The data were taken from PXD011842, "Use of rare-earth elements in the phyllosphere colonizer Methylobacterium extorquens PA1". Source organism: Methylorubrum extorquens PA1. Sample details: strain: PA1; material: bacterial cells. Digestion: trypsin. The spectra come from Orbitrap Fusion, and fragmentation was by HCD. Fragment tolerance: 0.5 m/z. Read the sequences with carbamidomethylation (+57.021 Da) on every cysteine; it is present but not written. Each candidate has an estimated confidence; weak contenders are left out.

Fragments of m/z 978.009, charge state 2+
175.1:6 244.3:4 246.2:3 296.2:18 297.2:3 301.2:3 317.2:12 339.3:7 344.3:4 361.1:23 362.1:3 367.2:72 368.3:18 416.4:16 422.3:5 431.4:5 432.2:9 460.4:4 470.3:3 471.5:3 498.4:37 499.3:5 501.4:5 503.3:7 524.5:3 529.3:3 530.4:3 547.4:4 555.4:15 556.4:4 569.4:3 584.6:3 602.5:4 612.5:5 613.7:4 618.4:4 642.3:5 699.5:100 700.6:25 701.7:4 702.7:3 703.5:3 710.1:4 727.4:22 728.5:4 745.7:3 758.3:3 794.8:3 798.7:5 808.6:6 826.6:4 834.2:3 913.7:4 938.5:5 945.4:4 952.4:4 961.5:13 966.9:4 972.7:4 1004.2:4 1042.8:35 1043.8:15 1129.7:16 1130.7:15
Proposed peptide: (-17.03)-QIAAMGGDVSPFVPSVVAAR - high
PTMs: cyclisation to pyroglutamate on the N-terminus; Monoisotopic mass: 1953.9982 Da; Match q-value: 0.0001; Observed mass: 1954.003 Da; Residues whose order the peaks leave open: Q1-A3, P11-F12, S15-V16
Fragment ions:
699.5	y7
367.2	b4
498.4	b5
1042.8	y10
700.6	y7 isotope
727.4	b8
296.2	b3
368.3	b4 isotope
416.4	y4
1129.7	y11
1043.8	y10 isotope
555.4	b6
317.2	y3
339.3	a4
808.6	b9-H2O
175.1	y1
798.7	y8
612.5	b7
499.3	b5 isotope
826.6	b9
728.5	b8 isotope
602.5	y6
556.4	b6 isotope
246.2	y2
470.3	a5